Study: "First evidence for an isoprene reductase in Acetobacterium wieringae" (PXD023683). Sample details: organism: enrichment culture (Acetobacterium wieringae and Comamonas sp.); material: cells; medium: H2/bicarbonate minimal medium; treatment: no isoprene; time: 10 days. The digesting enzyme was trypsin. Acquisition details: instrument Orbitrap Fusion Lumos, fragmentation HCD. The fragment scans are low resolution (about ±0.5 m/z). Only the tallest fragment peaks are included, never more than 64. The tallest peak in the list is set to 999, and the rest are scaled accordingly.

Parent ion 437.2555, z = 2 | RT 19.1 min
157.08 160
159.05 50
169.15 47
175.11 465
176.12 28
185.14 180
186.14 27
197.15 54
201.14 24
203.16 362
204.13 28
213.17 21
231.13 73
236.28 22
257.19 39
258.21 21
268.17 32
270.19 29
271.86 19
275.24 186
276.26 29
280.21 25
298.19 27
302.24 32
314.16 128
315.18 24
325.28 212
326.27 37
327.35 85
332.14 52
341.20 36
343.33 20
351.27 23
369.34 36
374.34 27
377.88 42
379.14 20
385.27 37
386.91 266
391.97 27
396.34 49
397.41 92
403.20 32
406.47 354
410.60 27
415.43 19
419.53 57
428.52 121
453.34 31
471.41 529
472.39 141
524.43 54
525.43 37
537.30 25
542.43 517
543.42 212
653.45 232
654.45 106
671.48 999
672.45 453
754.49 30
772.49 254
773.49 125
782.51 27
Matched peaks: a2 (175.11) | b2-H2O (185.14) | b2 (203.16) | y2 (275.24) | b3-H2O (314.16) | y6-H2O^2 (327.35) | b3 (332.14) | y3 (374.34) | b4-H2O (385.27) | y7^2 (386.91) | b4 (403.20) | precursor-H2O^2 (428.52) | y4-H2O (453.34) | y4 (471.41) | y4 13C (472.39) | y5-H2O (524.43) | y5 (542.43) | y5 13C (543.42) | y6-H2O (653.45) | y6 (671.48) | y6 13C (672.45) | y7-H2O (754.49) | y7 (772.49) | y7 13C (773.49)
Possible sequences:
1. TTEAPVKK (0.99)
Calculated mass: 872.4967 Da
Intensity explained: 73%
Bond coverage: 6 of 7
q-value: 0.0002
Neutral mass: 872.496 Da